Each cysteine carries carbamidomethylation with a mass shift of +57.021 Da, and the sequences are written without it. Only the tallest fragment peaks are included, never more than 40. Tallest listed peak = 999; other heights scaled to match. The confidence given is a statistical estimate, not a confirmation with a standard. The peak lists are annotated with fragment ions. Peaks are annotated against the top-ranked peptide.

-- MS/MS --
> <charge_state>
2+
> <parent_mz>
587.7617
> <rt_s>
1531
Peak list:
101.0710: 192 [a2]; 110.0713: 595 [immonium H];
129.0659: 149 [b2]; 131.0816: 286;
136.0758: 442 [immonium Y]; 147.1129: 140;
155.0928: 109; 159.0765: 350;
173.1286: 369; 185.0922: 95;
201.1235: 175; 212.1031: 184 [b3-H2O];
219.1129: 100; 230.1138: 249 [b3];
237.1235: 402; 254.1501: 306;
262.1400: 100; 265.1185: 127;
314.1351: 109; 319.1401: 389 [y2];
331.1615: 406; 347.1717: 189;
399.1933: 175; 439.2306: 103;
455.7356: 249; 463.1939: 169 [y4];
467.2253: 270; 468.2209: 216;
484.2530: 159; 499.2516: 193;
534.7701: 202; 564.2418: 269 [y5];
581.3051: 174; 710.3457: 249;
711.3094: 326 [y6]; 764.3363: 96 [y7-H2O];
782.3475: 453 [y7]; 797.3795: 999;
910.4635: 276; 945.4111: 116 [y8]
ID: GATYAFTGSHY
Match probability: 0.99
Lower-ranked matches: n/a
Modifications: none | Chemical formula: C54H71N13O17 | Monoisotopic mass: 1173.5091 Da | Share of listed intensity explained: 36% | Backbone bonds with an ion: 7 of 10 | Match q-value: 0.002 | Precursor neutral mass: 1173.509 Da | Cleavage: one end was not made by the enzyme | Residues the ladder does not order: G1-A2, G8-S9, H10-Y11

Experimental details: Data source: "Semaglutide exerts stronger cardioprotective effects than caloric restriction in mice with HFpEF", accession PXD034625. Taxonomy: Mus musculus. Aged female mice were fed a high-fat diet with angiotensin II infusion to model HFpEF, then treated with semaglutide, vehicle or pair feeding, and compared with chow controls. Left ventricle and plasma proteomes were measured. Recorded for this sample: material: blood plasma. Protease for the digest: trypsin. For these spectra the fragmentation method was HCD.